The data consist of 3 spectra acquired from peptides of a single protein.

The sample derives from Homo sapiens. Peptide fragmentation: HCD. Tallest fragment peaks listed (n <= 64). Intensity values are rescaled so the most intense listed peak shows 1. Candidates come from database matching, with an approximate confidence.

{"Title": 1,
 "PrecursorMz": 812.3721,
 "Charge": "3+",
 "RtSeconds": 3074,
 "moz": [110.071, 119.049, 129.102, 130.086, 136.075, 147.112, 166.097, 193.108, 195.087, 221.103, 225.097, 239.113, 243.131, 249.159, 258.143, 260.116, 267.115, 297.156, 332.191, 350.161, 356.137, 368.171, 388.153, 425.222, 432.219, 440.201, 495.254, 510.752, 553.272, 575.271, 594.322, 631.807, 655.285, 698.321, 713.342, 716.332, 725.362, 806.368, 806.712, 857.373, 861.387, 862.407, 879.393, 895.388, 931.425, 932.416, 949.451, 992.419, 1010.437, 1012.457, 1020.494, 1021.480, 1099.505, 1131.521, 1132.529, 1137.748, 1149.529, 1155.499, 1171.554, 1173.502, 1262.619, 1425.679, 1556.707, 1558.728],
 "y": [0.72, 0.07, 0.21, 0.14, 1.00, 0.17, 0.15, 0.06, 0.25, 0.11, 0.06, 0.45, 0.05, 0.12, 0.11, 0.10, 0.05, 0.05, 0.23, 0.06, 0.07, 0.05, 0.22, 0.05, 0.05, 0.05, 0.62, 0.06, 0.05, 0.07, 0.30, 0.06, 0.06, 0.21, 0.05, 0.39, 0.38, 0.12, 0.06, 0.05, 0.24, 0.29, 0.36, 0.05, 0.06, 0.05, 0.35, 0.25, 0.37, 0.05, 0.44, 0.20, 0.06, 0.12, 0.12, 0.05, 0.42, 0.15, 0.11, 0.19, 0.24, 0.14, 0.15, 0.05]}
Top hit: HTTGVGYYMYIEASHMVYGQK (99%)
Assigned peaks:
* 110.071 = imm(H)
* 129.102 = y1-H2O
* 130.086 = y1-NH3
* 136.075 = imm(Y)
* 147.112 = y1
* 221.103 = b2-H2O
* 225.097 = internal SH
* 239.113 = b2
* 243.131 = internal IE
* 258.143 = y2-NH3
* 332.191 = y3
* 356.137 = internal SHM
* 368.171 = internal HMV
* 440.201 = b8^2
* 495.254 = y4
* 510.752 = y9^2
* 553.272 = b6
* 575.271 = y10^2
* 594.322 = y5
* 631.807 = y11^2
* 698.321 = b7-H2O
* 713.342 = y12^2
* 716.332 = b7
* 725.362 = y6
* 806.368 = parent-H2O^3
* 861.387 = b8-H2O
* 879.393 = b8
* 949.451 = y8
* 992.419 = b9-H2O
* 1010.437 = b9
* 1020.494 = y9
* 1131.521 = y10-H2O
* 1132.529 = y10-H2O+i
* 1149.529 = y10
* 1173.502 = b10
* 1262.619 = y11
* 1425.679 = y12
* 1556.707 = y13

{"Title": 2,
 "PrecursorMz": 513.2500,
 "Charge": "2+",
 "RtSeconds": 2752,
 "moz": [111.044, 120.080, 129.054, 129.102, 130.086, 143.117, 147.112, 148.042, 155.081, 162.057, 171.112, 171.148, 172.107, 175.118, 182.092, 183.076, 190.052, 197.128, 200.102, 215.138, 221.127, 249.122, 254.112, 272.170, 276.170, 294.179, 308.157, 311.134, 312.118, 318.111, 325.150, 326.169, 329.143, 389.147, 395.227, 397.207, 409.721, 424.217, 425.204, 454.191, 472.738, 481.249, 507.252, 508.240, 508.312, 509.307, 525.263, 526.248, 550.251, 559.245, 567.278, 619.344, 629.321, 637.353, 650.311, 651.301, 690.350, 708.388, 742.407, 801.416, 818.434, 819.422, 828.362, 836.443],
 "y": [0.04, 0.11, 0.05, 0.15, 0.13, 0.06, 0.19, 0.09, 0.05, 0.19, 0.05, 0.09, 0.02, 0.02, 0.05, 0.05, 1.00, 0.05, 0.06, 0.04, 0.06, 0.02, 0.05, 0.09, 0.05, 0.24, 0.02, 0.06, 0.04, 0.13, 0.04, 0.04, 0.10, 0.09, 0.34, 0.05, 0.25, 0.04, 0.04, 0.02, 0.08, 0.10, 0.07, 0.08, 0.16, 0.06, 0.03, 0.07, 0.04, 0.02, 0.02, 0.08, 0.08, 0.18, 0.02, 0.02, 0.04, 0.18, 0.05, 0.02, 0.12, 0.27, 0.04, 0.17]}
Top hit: (ac)-M(ox)QAEITFK (99%)
Assigned peaks:
* 120.080 = imm(F)
* 129.102 = y1-H2O
* 130.086 = y1-NH3
* 147.112 = y1
* 162.057 = a1
* 172.107 = internal QA-CO
* 190.052 = b1
* 197.128 = internal IT-H2O
* 200.102 = internal QA
* 215.138 = internal IT
* 221.127 = internal TF-CO
* 249.122 = internal TF
* 254.112 = b2-CH4SO
* 276.170 = y2-H2O
* 294.179 = y2
* 311.134 = internal QAE-H2O
* 318.111 = b2
* 325.150 = b3-CH4SO
* 329.143 = internal QAE
* 389.147 = b3
* 395.227 = y3
* 409.721 = y7-H2O^2
* 454.191 = b4-CH4SO
* 481.249 = parent-CH4SO^2
* 508.312 = y4
* 567.278 = b5-CH4SO
* 619.344 = y5-H2O
* 637.353 = y5
* 708.388 = y6
* 818.434 = y7-H2O
* 819.422 = y7-NH3
* 836.443 = y7

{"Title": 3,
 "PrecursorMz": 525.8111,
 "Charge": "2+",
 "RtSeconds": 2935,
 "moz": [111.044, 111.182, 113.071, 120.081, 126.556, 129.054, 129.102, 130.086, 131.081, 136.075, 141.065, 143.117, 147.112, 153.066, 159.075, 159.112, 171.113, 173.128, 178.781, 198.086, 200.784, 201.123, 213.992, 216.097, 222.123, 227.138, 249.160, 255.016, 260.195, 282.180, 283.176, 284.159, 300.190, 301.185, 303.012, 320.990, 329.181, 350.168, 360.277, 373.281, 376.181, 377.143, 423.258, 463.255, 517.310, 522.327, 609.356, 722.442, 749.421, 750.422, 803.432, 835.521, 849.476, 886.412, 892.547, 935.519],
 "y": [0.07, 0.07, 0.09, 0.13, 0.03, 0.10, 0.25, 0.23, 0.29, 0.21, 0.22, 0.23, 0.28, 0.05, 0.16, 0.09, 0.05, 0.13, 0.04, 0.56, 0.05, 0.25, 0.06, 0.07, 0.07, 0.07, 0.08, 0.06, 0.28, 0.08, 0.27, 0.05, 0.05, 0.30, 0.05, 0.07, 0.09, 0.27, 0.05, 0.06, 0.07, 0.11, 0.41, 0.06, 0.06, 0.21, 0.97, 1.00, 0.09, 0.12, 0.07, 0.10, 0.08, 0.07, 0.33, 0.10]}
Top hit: GTGLLSVYLK (99%)
Assigned peaks:
* 129.102 = y1-H2O
* 130.086 = y1-NH3
* 131.081 = a2
* 136.075 = imm(Y)
* 141.065 = b2-H2O
* 143.117 = internal GL-CO
* 147.112 = y1
* 159.075 = b2
* 171.113 = internal GL
* 173.128 = internal LS-CO
* 198.086 = b3-H2O
* 201.123 = internal LS
* 216.097 = b3
* 260.195 = y2
* 282.180 = internal LSV-H2O
* 300.190 = internal LSV
* 301.185 = a4
* 329.181 = b4
* 350.168 = internal SVY
* 423.258 = y3
* 463.255 = internal LSVY
* 522.327 = y4
* 609.356 = y5
* 722.442 = y6
* 835.521 = y7
* 892.547 = y8

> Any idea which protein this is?
MAM domain-containing protein 2 (MAMDC2, Q7Z304).

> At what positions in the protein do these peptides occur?
MQAEITFK (455-462), HTTGVGYYMYIEASHMVYGQK (546-566), GTGLLSVYLK (593-602).

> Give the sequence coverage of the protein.
In residues: 39 of 686, or 6%.